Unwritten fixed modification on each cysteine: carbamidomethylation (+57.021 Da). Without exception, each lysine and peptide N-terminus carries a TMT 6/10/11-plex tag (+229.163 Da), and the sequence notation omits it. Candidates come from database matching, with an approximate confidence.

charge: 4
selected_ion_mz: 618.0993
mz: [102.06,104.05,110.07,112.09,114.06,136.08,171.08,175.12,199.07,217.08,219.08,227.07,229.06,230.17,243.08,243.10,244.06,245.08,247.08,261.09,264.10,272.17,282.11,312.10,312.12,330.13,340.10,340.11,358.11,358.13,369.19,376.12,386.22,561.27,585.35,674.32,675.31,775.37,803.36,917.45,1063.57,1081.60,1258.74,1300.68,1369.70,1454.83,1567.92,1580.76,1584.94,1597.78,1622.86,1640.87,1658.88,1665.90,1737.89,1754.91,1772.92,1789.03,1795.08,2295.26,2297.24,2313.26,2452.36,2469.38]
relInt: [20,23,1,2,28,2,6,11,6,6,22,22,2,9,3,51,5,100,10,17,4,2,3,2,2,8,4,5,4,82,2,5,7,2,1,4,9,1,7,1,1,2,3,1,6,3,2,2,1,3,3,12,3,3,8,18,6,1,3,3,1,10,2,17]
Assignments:
mz,ion
175.12,y1 +R
1258.74,y9
1584.94,y12 +IGR
1795.08,y14 +PL
561.27,b3 +CGN
675.31,b4 +N
2295.26,b17
1454.83,y11-NH3
1567.92,y12-NH3
2469.38,p
112.09,R-NH3 immonium
230.17,cleaved tag
Best hit: CGNNPLIGRPNKVTTVDR (90%)
Calculated monoisotopic mass: 2468.3688 Da
Mass error: -0.3 ppm
Bonds covered: 5 of 17
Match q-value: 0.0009
Organism: Homo sapiens

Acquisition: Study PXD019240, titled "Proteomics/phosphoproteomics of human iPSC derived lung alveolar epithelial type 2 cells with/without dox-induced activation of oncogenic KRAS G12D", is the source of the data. Origin (species): Homo sapiens. Recorded for this sample: strain: iPSC line with NKX2-1 GFP and SFTPC tdTomato reporters; material: iPSC-derived alveolar epithelial type 2 cells; genotype: doxycycline-inducible KRAS G12D in AAVS1; extract: whole proteome; tmt mix: doxycycline vs vehicle. The protease here was trypsin. The mass spectrometer was Q Exactive HF-X. The software merged each recognised isotope cluster into one peak at charge 1.